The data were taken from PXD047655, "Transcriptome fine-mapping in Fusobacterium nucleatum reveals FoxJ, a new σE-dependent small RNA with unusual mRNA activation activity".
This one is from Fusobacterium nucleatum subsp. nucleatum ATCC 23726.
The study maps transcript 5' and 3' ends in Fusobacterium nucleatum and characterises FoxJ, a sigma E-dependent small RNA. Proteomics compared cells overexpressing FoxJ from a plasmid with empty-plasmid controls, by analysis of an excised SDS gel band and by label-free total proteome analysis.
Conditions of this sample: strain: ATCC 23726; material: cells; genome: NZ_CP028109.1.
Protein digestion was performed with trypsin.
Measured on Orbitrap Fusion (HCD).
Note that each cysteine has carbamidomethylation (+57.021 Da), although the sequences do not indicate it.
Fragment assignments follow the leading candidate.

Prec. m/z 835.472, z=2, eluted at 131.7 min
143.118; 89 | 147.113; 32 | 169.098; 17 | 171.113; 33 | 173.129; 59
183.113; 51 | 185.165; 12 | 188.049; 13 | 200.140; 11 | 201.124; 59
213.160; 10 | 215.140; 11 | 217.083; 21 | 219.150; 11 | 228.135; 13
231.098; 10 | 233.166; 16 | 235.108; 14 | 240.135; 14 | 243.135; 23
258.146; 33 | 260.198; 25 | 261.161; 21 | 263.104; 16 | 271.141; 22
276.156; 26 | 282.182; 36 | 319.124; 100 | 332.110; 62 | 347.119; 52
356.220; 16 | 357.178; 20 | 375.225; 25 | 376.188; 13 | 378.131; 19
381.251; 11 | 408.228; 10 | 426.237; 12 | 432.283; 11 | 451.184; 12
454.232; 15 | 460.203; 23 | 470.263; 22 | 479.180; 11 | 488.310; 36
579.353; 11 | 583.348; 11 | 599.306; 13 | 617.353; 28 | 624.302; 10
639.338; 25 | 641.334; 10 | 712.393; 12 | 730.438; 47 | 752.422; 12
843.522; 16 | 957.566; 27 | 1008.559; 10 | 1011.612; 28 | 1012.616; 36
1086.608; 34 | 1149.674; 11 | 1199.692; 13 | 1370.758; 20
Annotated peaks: 147.113 = y1 +K, 276.156 = y2 +E, 375.225 = y3 +V, 488.310 = y4 +L, 617.353 = y5 +E, 730.438 = y6 +L, 843.522 = y7 +I, 957.566 = y8 +N, 1086.608 = y9 +E, 1199.692 = y10 +L, 1370.758 = y12 +GN, 201.124 = b2 +VT, 258.146 = y2-H2O, 183.113 = b2-H2O, 282.182 = b3-H2O, 454.232 = b5-NH3, 173.129 = a2, 271.141 = int. VGN, 356.220 = int. ILE, 357.178 = int. NLE, 470.263 = int. LENI
Top hit: VTVGNLENILELVEK [secure]
Elemental formula: C74H128N18O25; Theoretical neutral mass: 1668.9298 Da; Bonds covered: 12 of 14; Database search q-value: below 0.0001; Protein's organism: Fusobacterium nucleatum; Neutral mass: 1668.929 Da